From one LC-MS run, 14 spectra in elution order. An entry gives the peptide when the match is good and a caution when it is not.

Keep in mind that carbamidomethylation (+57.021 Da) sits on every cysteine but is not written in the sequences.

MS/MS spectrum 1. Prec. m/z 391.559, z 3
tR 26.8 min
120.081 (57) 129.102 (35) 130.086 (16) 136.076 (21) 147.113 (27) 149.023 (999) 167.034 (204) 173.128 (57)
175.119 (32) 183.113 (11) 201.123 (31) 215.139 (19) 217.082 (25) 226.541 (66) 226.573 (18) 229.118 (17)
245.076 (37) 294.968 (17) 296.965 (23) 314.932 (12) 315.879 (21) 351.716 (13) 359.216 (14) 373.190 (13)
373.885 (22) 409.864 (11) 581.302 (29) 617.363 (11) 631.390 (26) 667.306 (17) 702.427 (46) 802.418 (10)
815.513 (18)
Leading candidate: LDELATNLKR - 0.90
Formula: C50H89N15O17; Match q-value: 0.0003
Peak annotations: 175.119 y1, 631.390 y5, 702.427 y6, 351.716 y6++, 815.513 y7, 229.118 b2, 201.123 a2

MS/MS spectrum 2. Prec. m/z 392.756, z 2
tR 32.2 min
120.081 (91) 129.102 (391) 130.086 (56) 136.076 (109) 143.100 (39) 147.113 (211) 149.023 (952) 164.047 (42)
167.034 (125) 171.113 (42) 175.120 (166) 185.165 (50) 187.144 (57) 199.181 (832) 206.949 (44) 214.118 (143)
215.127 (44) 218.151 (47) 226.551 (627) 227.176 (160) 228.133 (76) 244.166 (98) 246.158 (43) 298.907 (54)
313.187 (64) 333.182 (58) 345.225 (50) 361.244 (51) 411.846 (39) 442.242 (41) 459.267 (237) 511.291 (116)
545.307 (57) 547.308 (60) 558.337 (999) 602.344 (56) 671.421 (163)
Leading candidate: LIVNVAR - 0.99
Formula: C35H65N11O9; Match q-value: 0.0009
Peak annotations: 175.120 y1, 246.158 y2, 345.225 y3, 459.267 y4, 558.337 y5, 671.421 y6, 227.176 b2, 442.242 y4-NH3, 199.181 a2, 171.113 VA internal, 214.118 VN internal, 313.187 VNV internal

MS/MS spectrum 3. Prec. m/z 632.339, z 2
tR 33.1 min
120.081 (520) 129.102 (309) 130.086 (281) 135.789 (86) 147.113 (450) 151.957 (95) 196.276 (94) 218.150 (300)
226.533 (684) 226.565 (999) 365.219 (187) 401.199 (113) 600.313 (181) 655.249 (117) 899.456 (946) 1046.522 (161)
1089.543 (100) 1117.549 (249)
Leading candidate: RSQEVLADFAK - 0.90
Formula: C55H90N16O18; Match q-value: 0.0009
Peak annotations: 147.113 y1, 218.150 y2, 365.219 y3, 600.313 b5, 899.456 b8, 1046.522 b9, 1117.549 b10, 129.102 y1-H2O, 130.086 y1-NH3, 1089.543 y10-H2O, 120.081 immonium F

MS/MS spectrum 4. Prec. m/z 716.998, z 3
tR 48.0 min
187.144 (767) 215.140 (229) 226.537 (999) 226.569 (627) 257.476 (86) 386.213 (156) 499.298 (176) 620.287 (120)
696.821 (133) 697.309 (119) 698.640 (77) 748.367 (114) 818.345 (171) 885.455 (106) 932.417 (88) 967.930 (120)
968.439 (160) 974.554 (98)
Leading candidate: TLADINEGFGDMHKGDCIR - 0.90
Formula: C89H141N27O31S2; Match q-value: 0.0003
Peak annotations: 620.287 y5, 748.367 y6, 885.455 y7, 696.821 y12++, 818.345 y14++, 932.417 y16++, 967.930 y17++, 215.140 b2, 187.144 a2, 968.439 y17++ iso1

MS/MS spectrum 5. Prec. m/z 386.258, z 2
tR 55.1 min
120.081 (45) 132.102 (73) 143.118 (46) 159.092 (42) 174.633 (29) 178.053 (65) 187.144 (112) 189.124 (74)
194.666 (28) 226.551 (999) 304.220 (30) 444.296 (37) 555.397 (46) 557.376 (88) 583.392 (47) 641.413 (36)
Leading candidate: LRTVLGL - 0.90
Formula: C35H66N10O9; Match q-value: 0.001
Peak annotations: 132.102 y1, 189.124 y2, 583.392 b5, 555.397 a5

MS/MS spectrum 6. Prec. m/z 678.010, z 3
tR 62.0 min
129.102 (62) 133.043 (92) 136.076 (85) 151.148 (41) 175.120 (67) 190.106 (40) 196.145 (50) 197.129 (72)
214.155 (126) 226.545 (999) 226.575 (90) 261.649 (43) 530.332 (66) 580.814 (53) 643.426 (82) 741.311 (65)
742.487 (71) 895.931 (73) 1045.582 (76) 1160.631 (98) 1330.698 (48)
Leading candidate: QICDNAGLDSTDVLNKLR - 0.45 / QICDNAGIDSTDVLNKLR - 0.45
These differ only by I and L, which have the same mass.
Peak annotations under the best match: 175.120 y1, 530.332 y4, 643.426 y5, 742.487 y6, 1045.582 y9, 1160.631 y10, 580.814 y10++, 1330.698 y12, 895.931 y16++, 741.311 b7-H2O, 214.155 a2, 133.043 immonium C(cam)

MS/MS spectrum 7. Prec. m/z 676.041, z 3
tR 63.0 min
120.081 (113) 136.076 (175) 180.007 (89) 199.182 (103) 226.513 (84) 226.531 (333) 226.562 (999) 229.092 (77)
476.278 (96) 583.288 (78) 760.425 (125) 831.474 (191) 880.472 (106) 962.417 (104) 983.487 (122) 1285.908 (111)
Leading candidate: QFLSHSSPVVLANAVTTVR - 0.60
Peak annotations: 476.278 y4, 760.425 y7, 831.474 y8, 983.487 b9, 120.081 immonium F

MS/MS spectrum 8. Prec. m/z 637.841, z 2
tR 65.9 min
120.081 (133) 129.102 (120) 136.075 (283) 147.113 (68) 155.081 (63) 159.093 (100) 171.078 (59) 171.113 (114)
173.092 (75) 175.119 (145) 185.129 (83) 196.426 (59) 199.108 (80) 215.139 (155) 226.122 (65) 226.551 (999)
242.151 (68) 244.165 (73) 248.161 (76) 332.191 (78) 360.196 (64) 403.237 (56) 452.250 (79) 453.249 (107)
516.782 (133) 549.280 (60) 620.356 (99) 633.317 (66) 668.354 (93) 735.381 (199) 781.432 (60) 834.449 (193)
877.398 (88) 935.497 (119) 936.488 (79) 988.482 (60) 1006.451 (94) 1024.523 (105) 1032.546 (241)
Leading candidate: IEPTVDFLANR - 0.99
Formula: C57H91N15O18; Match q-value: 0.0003
Peak annotations: 175.119 y1, 360.196 y3, 620.356 y5, 735.381 y6, 834.449 y7, 935.497 y8, 1032.546 y9, 516.782 y9++, 215.139 a2, 120.081 immonium F

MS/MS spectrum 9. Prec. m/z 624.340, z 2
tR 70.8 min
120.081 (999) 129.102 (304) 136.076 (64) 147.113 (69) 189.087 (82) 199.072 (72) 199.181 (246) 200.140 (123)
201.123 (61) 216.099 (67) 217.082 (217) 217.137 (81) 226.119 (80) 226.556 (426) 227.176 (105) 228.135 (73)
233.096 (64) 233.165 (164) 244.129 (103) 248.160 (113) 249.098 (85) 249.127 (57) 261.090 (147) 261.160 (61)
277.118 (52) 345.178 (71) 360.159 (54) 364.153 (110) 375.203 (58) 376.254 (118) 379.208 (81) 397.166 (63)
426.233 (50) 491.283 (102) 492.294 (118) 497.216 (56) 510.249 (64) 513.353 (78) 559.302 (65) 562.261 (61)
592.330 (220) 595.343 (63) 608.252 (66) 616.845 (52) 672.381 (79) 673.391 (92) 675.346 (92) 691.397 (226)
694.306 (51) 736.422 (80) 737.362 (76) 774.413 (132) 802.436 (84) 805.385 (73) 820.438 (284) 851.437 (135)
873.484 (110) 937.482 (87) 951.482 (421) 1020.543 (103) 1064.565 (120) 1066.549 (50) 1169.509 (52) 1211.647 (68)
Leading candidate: NLFVVLSENGR - 0.99
Formula: C55H90N16O17; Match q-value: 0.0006
Peak annotations: 562.261 y5, 675.346 y6, 774.413 y7, 873.484 y8, 1020.543 y9, 228.135 b2, 375.203 b3, 200.140 a2, 120.081 immonium F

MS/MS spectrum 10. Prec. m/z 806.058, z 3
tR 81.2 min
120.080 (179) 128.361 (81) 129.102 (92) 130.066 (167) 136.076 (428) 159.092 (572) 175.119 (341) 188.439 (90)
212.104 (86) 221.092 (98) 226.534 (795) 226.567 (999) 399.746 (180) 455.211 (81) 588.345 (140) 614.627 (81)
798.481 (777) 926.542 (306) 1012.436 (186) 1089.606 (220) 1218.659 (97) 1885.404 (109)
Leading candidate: WPDELENAGWEYGAPLADVKR - 0.90
Formula: C110H158N28O34; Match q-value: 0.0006
Peak annotations: 175.119 y1, 588.345 y5, 798.481 y7, 399.746 y7++, 926.542 y9, 1089.606 y10, 1218.659 y11, 1012.436 b9, 221.092 YG internal, 455.211 PDEL internal, 136.076 immonium Y, 159.092 immonium W

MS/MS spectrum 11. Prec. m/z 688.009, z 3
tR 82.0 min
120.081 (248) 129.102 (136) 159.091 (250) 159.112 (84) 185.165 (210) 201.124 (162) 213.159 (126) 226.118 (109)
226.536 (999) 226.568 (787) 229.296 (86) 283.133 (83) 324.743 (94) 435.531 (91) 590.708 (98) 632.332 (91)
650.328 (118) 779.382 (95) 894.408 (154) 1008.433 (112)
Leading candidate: IVEVSLADLNNDEEQAFR - 0.90
Formula: C88H140N24O33; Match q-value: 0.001
Peak annotations: 650.328 y5, 779.382 y6, 894.408 y7, 1008.433 y8, 213.159 b2, 185.165 a2, 120.081 immonium F

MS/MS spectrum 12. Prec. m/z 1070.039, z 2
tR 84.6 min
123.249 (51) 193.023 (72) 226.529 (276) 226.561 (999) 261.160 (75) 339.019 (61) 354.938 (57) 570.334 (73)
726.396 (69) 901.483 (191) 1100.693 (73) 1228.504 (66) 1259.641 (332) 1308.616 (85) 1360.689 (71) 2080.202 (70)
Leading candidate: FLASSCITPNFPYAPLQGR - 0.90
Formula: C98H147N25O27S; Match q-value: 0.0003
Peak annotations: 570.334 y5, 901.483 y8, 1259.641 y11, 1360.689 y12, 261.160 b2

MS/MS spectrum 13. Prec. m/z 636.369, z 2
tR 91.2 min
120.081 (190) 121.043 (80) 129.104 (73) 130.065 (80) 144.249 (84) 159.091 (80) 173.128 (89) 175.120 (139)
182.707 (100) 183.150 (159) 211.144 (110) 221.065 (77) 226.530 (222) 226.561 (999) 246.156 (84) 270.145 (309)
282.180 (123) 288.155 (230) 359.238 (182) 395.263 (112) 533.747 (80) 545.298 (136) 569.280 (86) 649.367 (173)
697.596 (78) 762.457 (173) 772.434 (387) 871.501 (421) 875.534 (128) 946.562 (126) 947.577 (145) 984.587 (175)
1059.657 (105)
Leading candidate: SSLLVNLADALR - 0.99
Formula: C55H98N16O18; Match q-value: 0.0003
Peak annotations: 175.120 y1, 359.238 y3, 545.298 y5, 772.434 y7, 871.501 y8, 984.587 y9, 288.155 b3, 270.145 b3-H2O
Probably mixed in: IPLALILTPYR/2 at m/z 635.40, with 211.144 b2, 395.263 b4, 649.367 y5, 762.457 y6, 875.534 y7, 1059.657 y9

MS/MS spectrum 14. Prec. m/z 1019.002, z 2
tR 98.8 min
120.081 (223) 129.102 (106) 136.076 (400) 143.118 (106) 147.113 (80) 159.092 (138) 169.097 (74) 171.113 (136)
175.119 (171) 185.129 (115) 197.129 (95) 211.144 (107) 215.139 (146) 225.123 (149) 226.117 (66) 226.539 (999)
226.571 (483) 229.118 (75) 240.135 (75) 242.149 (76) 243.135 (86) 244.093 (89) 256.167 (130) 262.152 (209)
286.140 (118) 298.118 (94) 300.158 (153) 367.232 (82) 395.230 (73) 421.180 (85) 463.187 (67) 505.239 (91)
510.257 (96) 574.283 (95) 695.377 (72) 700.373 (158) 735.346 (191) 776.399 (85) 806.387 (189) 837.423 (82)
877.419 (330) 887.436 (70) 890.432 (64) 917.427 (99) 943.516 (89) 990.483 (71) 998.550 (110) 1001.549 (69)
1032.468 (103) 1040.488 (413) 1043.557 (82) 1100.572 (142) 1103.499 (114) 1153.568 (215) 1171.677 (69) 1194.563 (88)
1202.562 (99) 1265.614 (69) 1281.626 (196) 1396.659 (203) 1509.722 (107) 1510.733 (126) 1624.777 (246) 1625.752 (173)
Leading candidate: ELGIDLDQLYAAMVQDSR - 0.99
Formula: C87H141N23O31S; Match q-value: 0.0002
Peak annotations: 175.119 y1, 262.152 y2, 505.239 y4, 735.346 y6, 806.387 y7, 877.419 y8, 1040.488 y9, 1153.568 y10, 1281.626 y11, 1396.659 y12, 1509.722 y13, 1624.777 y14, 243.135 b2, 300.158 b3, 225.123 b2-H2O, 395.230 b4-H2O, 510.257 b5-H2O, 215.139 a2, 286.140 GID internal, 136.076 immonium Y, 1510.733 y13 iso1

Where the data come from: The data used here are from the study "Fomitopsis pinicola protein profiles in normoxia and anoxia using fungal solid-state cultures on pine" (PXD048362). Source organism: Fomitopsis pinicola. Digest: trypsin. These spectra were measured on Orbitrap Exploris 480.